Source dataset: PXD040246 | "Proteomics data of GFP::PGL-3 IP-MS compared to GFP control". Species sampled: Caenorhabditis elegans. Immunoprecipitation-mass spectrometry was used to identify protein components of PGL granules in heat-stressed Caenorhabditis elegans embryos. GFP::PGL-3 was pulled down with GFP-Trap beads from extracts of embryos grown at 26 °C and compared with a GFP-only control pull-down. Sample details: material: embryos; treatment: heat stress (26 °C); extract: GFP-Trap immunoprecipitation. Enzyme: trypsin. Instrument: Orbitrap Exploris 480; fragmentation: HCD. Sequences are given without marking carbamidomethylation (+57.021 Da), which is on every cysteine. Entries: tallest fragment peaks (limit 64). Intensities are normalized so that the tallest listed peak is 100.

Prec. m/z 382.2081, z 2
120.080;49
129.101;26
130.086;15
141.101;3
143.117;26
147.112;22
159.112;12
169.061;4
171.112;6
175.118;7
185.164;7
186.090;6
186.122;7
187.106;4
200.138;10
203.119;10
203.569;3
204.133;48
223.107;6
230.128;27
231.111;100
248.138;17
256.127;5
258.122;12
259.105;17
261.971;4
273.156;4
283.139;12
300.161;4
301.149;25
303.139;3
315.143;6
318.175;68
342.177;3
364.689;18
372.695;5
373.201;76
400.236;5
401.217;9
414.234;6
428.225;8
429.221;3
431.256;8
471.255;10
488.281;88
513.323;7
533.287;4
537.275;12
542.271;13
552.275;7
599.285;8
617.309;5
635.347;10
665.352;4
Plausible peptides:
1. QFGINGK (firm)
PTMs: none
Elemental formula: C34H54N10O10
Explained intensity: 66%
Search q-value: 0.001
Precursor neutral mass: 762.402 Da
Order taken from the database: none
Assignments:
120.080: imm(F)
129.101: y1-H2O
130.086: y1-NH3
143.117: int GI-CO
147.112: y1
171.112: int GI
186.122: y2-H2O
187.106: y2-NH3
204.133: y2
248.138: a2
258.122: b2-H2O
259.105: b2-NH3
301.149: y3-NH3
315.143: b3-H2O
318.175: y3
342.177: int GING
373.201: p-H2O++
414.234: y4-NH3
428.225: b4-H2O
431.256: y4
471.255: y5-NH3
488.281: y5
542.271: b5-H2O
599.285: b6-H2O
617.309: b6
635.347: y6